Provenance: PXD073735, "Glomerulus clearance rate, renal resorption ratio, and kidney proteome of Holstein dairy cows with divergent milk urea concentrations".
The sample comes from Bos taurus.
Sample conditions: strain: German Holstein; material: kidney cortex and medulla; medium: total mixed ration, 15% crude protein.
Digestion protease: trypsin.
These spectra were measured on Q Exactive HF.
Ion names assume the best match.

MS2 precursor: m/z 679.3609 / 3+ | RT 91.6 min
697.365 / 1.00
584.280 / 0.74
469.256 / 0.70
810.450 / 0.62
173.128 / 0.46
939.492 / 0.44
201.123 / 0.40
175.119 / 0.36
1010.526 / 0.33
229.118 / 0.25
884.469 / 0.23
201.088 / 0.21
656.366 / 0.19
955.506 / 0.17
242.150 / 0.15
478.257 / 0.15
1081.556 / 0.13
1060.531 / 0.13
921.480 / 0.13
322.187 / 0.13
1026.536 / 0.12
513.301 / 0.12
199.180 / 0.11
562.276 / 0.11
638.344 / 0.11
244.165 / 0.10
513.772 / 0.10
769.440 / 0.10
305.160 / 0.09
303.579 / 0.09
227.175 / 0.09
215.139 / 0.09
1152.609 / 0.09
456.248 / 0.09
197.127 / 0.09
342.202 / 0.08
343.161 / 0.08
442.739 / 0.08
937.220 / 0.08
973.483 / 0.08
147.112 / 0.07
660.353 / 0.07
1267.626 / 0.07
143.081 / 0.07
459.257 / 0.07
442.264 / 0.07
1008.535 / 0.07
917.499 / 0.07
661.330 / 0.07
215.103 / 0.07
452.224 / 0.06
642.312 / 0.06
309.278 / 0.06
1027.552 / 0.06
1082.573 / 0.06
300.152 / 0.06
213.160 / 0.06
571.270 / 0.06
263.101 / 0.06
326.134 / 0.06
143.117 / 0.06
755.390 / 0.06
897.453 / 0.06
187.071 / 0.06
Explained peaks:
175.119: y1 +R
322.187: y2 +F
469.256: y3 +F
584.280: y4 +D
697.365: y5 +I
810.450: y6 +L
939.492: y7 +E
1010.526: y8 +A
1081.556: y9 +A
1152.609: y10 +A
1267.626: y11 +D
201.123: b2 +TV
442.264: b4 +IQ
513.301: b5 +A
656.366: b6 +E(me)
769.440: b7 +I
884.469: b8 +D
955.506: b9 +A
1026.536: b10 +A
305.160: y2-NH3
452.224: y3-NH3
921.480: y7-H2O
638.344: b6-H2O
1008.535: b10-H2O
173.128: a2
143.081: internal AA
187.071: internal DA
199.180: internal LI-CO
201.088: internal AE
213.160: internal VI
215.103: internal AE(me)
227.175: internal LI
229.118: internal ID
242.150: internal IQ
263.101: internal DF
300.152: internal IDA
342.202: internal LID
343.161: internal QAE(me)
Hits:
#1 TVIQAE(me)IDAAAELIDFFR (prob. 90%)
Modifications: methylation on E6
Theoretical neutral mass: 2035.0626 Da
Precursor error: -0.9 ppm
Intensity explained: 80%
Bond coverage: 15 of 17
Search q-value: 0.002
From protein: Delta-1-pyrroline-5-carboxylate dehydrogenase, mitochondrial (ALDH4A1, A7YWE4)
Residues: 154-171
Organism: Bos taurus
Neutral mass: 2035.061 Da
Stretches of unproven order: T1-V2, I3-Q4